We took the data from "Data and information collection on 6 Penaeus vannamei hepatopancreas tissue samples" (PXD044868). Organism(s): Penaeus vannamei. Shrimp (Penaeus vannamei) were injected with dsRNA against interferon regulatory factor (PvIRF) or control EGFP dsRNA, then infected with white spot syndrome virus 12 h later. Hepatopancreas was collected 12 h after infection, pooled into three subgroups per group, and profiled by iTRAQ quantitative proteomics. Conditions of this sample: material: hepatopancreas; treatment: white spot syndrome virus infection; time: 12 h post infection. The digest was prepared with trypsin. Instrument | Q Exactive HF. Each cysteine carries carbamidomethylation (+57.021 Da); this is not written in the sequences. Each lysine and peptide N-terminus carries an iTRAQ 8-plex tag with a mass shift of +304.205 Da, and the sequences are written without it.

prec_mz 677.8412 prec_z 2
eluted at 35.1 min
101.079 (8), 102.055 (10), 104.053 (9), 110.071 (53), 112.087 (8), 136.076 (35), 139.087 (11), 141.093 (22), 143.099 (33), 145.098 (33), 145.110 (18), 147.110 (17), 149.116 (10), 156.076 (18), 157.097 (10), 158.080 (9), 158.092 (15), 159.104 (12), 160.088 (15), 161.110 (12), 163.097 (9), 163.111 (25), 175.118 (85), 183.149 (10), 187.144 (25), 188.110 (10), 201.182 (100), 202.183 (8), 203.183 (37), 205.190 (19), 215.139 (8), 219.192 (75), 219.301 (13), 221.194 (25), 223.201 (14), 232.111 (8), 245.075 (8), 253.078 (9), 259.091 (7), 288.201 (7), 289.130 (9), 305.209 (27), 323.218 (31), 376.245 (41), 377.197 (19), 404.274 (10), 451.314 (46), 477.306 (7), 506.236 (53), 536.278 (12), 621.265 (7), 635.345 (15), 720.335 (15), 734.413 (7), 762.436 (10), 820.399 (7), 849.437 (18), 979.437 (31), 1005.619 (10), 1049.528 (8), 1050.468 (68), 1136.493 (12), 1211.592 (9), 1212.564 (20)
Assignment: ACVVDEAMR
How sure: 0.99
Other contenders: none found
Modified residues: only the fixed ones
Elemental formula: C48[13C]7H95N16[15N]O18S2
Precursor mass error: -0.7 ppm
Intensity explained: 29%
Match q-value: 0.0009
Marked peaks: 175.118 is y1, 377.197 is y3, 506.236 is y4, 621.265 is y5, 720.335 is y6, 979.437 is y8, 376.245 is b1, 536.278 is b2, 635.345 is b3, 734.413 is b4, 849.437 is b5, 1049.528 is b7, 158.092 is y1-NH3, 289.130 is y2-NH3, 102.055 is imm(E), 104.053 is imm(M), 112.087 is imm(R-NH3), 305.209 is intact tag